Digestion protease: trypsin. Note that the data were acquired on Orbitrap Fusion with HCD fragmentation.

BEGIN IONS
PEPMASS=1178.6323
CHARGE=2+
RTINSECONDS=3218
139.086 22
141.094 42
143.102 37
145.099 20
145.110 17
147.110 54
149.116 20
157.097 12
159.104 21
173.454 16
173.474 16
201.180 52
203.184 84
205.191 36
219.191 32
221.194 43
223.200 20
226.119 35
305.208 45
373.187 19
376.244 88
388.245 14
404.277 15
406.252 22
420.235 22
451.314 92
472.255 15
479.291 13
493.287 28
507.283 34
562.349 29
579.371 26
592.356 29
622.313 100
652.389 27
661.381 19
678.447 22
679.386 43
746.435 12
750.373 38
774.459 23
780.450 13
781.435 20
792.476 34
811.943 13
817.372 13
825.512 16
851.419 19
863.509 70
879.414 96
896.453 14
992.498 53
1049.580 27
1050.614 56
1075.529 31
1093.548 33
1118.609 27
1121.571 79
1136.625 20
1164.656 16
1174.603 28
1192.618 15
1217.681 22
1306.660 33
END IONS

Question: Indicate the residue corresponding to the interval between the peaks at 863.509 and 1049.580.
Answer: A difference of 186.071 is observed; it matches tryptophan (W), residue mass 186.079.

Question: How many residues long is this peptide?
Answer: Residues: 17.

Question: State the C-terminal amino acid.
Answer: Lysine [K].

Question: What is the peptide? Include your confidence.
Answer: [iTRAQ8plex]-TSVSLAWSVPQDEGGSK[iTRAQ8plex]
Posterior probability: 99%
Other candidates: none

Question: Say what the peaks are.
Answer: 305.208 -> cleaved tag; 373.187 -> internal-WSV; 406.252 -> b1; 451.314 -> y1; 493.287 -> b2; 592.356 -> b3; 652.389 -> y4; 661.381 -> b4-H2O; 679.386 -> b4; 774.459 -> b5-H2O; 781.435 -> y5; 792.476 -> b5; 863.509 -> b6; 879.414 -> y6-NH3; 896.453 -> y6; 1049.580 -> b7; 1118.609 -> b8-H2O; 1121.571 -> y8; 1136.625 -> b8; 1217.681 -> b9-H2O
Likely also present: [iTRAQ8plex]-AMDQEITVNPQFVQK[iTRAQ8plex], 2+, precursor 1178.64. Ions: 507.283 -> b2; 579.371 -> y2; 622.313 -> b3; 750.373 -> b4; 825.512 -> y4; 992.498 -> b6; 1050.614 -> y6; 1093.548 -> b7; 1164.656 -> y7